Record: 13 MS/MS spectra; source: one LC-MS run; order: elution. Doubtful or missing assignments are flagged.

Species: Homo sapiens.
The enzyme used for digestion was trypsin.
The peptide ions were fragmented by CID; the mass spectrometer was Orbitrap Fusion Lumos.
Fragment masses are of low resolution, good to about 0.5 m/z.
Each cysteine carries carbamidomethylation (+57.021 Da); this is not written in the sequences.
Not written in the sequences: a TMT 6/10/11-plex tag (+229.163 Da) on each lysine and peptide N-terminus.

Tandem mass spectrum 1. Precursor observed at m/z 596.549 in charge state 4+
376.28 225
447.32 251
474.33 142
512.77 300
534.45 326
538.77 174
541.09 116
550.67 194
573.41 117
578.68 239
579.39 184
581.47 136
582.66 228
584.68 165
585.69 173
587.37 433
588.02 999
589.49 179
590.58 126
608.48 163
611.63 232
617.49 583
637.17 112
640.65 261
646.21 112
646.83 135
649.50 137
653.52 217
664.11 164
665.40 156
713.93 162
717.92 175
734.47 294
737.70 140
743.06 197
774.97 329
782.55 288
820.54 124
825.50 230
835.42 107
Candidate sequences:
- IMLFTNEDNPHGNDSAK and a sodium ion in place of a proton (+21.982 Da), position not fixed by the fragments (confidence 0.90)
Ions assigned: y1 (376.28) | y2 (447.32) | b2 (474.33) | y3 (534.45) | b3 (587.37) | b8(2+) (608.48) | y4 (649.50) | y10(2+) (653.52) | b9(2+) (665.40) | b10(2+) (713.93) | y11(2+) (717.92) | b4 (734.47) | y12(2+) (774.97) | b11(2+) (782.55) | y6 (820.54) | y13(2+) (825.50) | b5 (835.42)

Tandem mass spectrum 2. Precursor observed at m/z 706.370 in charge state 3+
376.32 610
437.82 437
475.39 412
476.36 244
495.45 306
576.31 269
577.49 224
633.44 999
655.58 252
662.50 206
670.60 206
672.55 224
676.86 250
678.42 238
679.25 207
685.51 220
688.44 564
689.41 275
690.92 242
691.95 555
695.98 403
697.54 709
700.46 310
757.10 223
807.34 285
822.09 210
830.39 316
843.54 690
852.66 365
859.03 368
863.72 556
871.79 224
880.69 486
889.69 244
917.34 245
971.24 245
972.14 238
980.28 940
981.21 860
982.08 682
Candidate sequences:
- QTVFYMEDYLTVK plus a sodium ion in place of a proton (+21.982 Da), site not determined (confidence 0.90)
Ions assigned: y1 (376.32) | y2 (475.39) | y6(2+) (495.45) | y3 (576.31) | b8(2+) (633.44) | y4-NH3 (672.55) | precursor-H2O(3+) (700.46) | b11(2+) (822.09) | y11(2+) (830.39) | y5 (852.66) | b12(2+) or y12-H2O(2+) (871.79) | y12(2+) (880.69)

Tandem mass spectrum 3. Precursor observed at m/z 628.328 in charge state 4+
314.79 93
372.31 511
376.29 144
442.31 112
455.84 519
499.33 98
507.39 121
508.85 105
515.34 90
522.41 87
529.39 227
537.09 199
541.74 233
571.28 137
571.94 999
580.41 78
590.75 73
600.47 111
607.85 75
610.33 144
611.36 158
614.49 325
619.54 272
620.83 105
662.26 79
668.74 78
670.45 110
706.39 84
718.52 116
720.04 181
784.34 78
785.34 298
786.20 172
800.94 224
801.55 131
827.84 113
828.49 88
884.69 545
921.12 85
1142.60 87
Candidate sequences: unknown

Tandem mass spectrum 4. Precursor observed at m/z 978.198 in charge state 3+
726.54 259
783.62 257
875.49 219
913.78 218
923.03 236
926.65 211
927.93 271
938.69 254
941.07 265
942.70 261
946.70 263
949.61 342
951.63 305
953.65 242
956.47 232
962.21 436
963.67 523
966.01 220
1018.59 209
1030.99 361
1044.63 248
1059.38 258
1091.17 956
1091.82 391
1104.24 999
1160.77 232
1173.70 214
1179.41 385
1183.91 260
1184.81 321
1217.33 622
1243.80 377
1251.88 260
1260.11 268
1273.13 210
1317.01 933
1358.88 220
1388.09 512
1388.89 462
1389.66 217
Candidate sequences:
- AAQLIGTCSQNVAAIQEQVLGLGALR + a sodium ion in place of a proton (+21.982 Da) (site open) (confidence 0.40)
- something unlisted (confidence 0.60)
Ions assigned: b5 (726.54) | b6 (783.62) | y9 (926.65) | b8 (1044.63) | b18-H2O(2+) (1059.38) | y21(2+) (1104.24) | y22(2+) (1160.77) | y23(2+) (1217.33) | y25(2+) (1317.01)

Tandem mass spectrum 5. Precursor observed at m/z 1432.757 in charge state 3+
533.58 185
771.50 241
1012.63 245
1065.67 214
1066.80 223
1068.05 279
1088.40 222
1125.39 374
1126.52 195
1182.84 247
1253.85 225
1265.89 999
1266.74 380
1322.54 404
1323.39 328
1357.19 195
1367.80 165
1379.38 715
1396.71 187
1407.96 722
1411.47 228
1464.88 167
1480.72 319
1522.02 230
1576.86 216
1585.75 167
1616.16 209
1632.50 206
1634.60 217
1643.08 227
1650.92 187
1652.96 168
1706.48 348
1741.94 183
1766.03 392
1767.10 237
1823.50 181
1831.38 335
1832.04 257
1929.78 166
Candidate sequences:
- FQEHLQLQNLGINPANIGFSTLTMESDKFICIR selected as M+3 (confidence 0.70)
- FQEHLQLQNLGINPAN[Deamidated]IGFSTLTMESDKFICIR selected as M+2 (confidence 0.15)
- something unlisted (confidence 0.15)
Ions assigned for the first candidate: y6(2+) (533.58) | b4 (771.50) | b6 (1012.63) | y6 (1065.67) | y16(2+) (1068.05) | b19(2+) (1182.84) | b8 (1253.85) | y21(2+) (1322.54) | b9 (1367.80) | y9 (1396.71) | b10 (1480.72) | y27-H2O(2+) (1632.50) | b12 (1650.92) | y12 (1741.94) | y14 (1929.78)

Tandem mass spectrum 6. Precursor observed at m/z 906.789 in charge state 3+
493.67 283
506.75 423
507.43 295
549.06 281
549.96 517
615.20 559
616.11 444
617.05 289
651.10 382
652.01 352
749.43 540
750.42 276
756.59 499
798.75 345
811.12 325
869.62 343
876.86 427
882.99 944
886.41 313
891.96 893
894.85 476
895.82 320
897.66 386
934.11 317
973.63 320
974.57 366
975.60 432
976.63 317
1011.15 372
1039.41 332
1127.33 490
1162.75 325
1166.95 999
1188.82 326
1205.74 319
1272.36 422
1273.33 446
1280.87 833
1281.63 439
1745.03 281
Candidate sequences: unknown

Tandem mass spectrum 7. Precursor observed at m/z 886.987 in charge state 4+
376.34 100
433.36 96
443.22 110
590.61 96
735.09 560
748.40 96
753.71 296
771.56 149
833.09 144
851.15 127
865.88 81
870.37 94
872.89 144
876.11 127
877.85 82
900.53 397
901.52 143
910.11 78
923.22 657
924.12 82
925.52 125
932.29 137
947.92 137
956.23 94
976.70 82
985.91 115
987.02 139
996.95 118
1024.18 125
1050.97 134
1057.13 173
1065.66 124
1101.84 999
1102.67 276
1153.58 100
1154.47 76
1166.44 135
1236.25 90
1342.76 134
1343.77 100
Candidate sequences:
- LDVTIEPSEEPLFPADELYGIVGANLKR selected as M+1 (confidence 0.85)
- something unlisted (confidence 0.15)
PTMs: only the fixed ones
Order taken from the database: L1-I5, P7-E9, P11-F13, P14-R28
Ions assigned: y18(3+) (735.09) | b5 (771.56) | b6 (900.53) | b6 13C (901.52) | y15(2+) (923.22) | y23(3+) or b15-H2O(2+) (925.52) | y16(2+) or y25(3+) (996.95) | y18(2+) (1101.84) | y19(2+) (1166.44) | b10 (1342.76) | b10 13C (1343.77)

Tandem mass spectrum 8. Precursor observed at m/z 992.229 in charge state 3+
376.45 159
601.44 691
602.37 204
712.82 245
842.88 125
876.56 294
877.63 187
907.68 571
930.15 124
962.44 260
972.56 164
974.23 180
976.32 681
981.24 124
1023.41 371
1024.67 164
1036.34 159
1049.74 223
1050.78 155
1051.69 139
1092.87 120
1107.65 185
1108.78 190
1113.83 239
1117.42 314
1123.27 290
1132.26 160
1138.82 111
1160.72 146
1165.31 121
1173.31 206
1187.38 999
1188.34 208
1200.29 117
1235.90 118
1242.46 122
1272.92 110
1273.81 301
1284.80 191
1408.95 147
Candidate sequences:
- KELNELVSAIEEHFFQPQK selected as M+1 (confidence 0.99)
PTMs: only the fixed ones
Order taken from the database: K1-V7, S8-E11
Ions assigned: y1 (376.45) | y3 (601.44) | y3 13C (602.37) | b11(2+) (842.88) | y5 (876.56) | y5 13C (877.63) | b12(2+) (907.68) | b13(2+) (976.32) | b14(2+) (1049.74) | b15(2+) (1123.27) | y7 (1160.72) | b16(2+) (1187.38) | b17(2+) (1235.90) | b7 (1284.80)

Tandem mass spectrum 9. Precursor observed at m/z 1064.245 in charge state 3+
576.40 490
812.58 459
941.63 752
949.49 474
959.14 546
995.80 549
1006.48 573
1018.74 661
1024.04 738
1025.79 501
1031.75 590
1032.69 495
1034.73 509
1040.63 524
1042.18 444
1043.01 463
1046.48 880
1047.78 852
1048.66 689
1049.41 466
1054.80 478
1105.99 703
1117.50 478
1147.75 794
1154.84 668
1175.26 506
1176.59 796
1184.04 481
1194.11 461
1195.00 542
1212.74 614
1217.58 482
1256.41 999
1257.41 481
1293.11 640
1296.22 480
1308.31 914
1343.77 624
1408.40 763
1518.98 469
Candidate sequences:
- SIVAGYEVVGSSSASELLSAIEHVAEK (confidence 0.90)
PTMs: only the fixed ones
Order taken from the database: I2-A4, G5-E7, G10-L18, S19-A20, H23-V24
Ions assigned: y3 (576.40) | y5 (812.58) | y6 (941.63) | b7 (949.49) | y26(3+) (959.14) | y7 (1054.80) | b9 (1147.75) | y9 (1212.74) | y23(2+) (1296.22) | b24(2+) (1308.31) | b25(2+) (1343.77) | b26(2+) (1408.40)

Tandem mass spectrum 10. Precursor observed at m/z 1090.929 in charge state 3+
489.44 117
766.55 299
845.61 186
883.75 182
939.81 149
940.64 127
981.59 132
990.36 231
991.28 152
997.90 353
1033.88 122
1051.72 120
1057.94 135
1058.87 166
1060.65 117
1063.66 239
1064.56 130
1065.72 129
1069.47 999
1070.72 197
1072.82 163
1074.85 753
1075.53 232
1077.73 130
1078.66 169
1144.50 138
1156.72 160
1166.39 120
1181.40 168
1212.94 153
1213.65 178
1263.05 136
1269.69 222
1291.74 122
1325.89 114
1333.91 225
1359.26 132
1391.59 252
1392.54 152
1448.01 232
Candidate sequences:
- RGPTGVIATTMTDSFLTGQM[Oxidation]LLQDLK selected as M+2 (confidence 0.35)
- RGPTGVIATTMTDSFLTGQ[Deamidated]M[Oxidation]LLQDLK selected as M+1 (confidence 0.15)
- RGPTGVIATTM[Oxidation]TDSFLTGQMLLQDLK selected as M+2 (confidence 0.05)
- something unlisted (confidence 0.45)
Ions assigned for the first candidate: y2 (489.44) | y5 (845.61) | b16(2+) (939.81) | b8 (981.59) | b17(2+) (990.36) | y18(2+) (1144.50) | b21(2+) (1212.94) | y10 (1391.59) | y10 13C (1392.54)

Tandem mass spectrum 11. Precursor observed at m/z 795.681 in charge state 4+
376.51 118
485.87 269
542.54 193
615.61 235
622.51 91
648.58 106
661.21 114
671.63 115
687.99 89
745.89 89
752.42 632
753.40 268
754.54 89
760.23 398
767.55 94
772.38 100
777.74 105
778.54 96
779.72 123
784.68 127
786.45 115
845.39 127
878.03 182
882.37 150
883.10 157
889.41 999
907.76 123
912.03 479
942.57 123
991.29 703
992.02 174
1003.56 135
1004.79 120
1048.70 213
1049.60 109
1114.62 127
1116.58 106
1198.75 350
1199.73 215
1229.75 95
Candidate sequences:
- LAASVLDALDPPGPTLDPLDLLPYSETR selected as M+1 (confidence 0.60)
- something unlisted (confidence 0.40)
Ions assigned: b5 (671.63) | y6 (752.42) | y6 13C (753.40) | b6 (784.68) | y17(2+) or a8 (942.57) | y18(2+) (991.29) | y19(2+) (1048.70) | b10 (1198.75) | b10 13C (1199.73)

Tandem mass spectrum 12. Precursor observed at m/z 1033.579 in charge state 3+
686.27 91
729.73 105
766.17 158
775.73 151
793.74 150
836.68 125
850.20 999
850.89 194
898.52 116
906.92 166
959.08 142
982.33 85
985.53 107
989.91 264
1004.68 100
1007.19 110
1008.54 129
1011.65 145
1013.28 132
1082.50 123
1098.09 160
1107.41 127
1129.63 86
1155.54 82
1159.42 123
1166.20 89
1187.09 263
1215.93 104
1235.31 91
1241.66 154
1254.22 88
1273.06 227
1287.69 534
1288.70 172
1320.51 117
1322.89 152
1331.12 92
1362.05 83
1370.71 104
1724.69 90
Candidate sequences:
- VLQGVN[Deamidated]GEMVLSQLLPMAEQLLEK (confidence 0.55)
- something unlisted (confidence 0.45)
Ions assigned: b12(2+) (729.73) | b13(2+) (793.74) | b14(2+) (850.20) | b7 (898.52) | b15(2+) (906.92) | b17-H2O(2+) (1011.65) | y18(2+) (1129.63) | y19(2+) (1187.09) | b21(2+) (1241.66) | y9 (1287.69) | y9 13C (1288.70) | b11 (1370.71)

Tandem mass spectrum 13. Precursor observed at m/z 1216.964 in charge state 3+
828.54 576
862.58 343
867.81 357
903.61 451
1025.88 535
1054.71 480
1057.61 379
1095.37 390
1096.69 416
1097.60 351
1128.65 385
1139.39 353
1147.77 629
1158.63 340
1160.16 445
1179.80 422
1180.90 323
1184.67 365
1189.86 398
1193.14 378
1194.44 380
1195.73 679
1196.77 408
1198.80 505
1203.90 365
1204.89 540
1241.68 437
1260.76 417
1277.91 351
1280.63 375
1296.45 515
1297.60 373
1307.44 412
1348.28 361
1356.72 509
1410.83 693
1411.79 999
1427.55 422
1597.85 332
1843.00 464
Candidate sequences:
- LYQVEYAMEAIGHAGTCLGILANDGVLLAAER selected as M+1 (confidence 0.90)
PTMs: only the fixed ones
Order taken from the database: L1-E5, Y6-A7, M8-E9, A10-I11, H13-A14, G15-L18, N23-D24, G25-R32
Ions assigned: y8 (828.54) | b5 (862.58) | b14(2+) (903.61) | y20(2+) (1025.88) | y21(2+) (1054.71) | y10 (1057.61) | b7 (1096.69) | b7 13C (1097.60) | y11 (1128.65) | b19(2+) (1147.77) | y12 (1241.68) | b21(2+) (1260.76) | b22(2+) (1296.45) | b9 (1356.72) | b24(2+) (1410.83) | y14 (1411.79) | b12 (1597.85) | y18 (1843.00)